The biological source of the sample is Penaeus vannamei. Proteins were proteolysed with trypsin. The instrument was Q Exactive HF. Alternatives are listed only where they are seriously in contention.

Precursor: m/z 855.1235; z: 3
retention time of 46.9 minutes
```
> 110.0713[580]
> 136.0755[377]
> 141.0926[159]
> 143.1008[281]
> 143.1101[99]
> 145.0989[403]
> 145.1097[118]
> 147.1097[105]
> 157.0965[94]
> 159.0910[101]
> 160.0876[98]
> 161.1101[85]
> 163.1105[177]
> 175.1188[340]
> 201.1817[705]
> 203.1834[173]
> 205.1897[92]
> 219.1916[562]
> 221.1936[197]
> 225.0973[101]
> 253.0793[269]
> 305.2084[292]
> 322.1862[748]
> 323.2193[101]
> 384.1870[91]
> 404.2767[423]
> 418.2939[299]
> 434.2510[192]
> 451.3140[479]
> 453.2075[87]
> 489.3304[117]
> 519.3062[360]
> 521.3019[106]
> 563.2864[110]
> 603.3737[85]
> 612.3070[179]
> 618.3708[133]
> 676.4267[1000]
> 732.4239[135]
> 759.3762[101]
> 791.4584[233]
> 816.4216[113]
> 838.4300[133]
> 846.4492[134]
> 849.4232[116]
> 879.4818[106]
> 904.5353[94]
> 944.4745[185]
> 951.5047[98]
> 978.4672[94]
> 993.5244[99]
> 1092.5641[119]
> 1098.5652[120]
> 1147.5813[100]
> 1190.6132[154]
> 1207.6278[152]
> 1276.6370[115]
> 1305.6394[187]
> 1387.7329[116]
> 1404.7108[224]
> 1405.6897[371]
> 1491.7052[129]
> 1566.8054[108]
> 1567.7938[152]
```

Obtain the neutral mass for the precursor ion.
Result 2562.349 Da; calc: (m/z − 1.00728) × 3.

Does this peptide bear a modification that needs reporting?
Yes, the following: an iTRAQ 8-plex tag on the N-terminus and an iTRAQ 8-plex tag on K17.

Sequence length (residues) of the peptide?
The peptide has 17 residues.

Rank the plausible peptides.
  (itraq8)-LANEFNVDLDSHLDPQK(itraq8) | confident

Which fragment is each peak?
451.3140: y1
676.4267: y3
791.4584: y4
904.5353: y5
521.3019: y6++
418.2939: b1
489.3304: b2
603.3737: b3
732.4239: b4
879.4818: b5
993.5244: b6
1207.6278: b8
944.4745: b14++
453.2075: internal-LDSH
110.0713: imm(H)
305.2084: cleaved tag
Probable second peptide in the scan: (itraq8)-VDVLENQAVDFR, charge 2, m/z 854.96; its peaks: y1 175.1188, y2 322.1862, b2 519.3062, b3 618.3708, y10 1190.6132, y11 1305.6394, b10 1387.7329